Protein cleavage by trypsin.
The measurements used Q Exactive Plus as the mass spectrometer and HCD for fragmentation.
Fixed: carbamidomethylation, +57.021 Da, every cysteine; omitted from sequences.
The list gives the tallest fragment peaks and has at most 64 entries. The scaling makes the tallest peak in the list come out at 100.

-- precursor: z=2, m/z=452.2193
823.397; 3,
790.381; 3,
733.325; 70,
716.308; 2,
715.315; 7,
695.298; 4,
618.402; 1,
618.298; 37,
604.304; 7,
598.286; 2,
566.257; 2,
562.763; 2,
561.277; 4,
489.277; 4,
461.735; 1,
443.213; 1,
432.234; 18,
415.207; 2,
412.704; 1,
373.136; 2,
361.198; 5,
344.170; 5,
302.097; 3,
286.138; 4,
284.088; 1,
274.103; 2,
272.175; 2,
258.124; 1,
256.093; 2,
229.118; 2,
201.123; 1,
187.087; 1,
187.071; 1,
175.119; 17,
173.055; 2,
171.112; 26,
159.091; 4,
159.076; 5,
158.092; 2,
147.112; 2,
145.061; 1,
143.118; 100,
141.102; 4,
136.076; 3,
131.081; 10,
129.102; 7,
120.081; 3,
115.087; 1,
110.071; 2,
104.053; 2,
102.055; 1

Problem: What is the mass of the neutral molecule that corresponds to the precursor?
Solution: 902.424 Da, from (m/z − 1.00728) × 2.

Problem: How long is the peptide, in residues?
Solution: 8 residues.

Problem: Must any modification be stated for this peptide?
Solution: None.

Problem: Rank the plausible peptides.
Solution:
1) GLDGEAWR, 99%

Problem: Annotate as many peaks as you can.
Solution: y1 (175.119) | y2 (361.198) | y3 (432.234) | y4 (561.277) | y5 (618.298) | y6 (733.325) | b2 (171.112) | b3 (286.138) | y1-NH3 (158.092) | y2-NH3 (344.170) | y3-NH3 (415.207) | y6-H2O (715.315) | a2 (143.118) | precursor-H2O++ (443.213) | int. DG-CO (145.061) | int. GE-CO (159.076) | int. DG (173.055) | int. GE (187.071) | int. LD-CO (201.123) | int. LD (229.118) | int. AW (258.124) | int. DGE-H2O (284.088) | int. DGE (302.097) | int. DGEA (373.136) | imm E (102.055) | imm W (159.091)

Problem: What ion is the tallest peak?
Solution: Assignment for m/z 143.118: a2, i.e. the first 2 residues (GL), charge 1+, minus CO.

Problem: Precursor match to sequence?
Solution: We calculate m/z 452.2196, so the error is -0.6 ppm.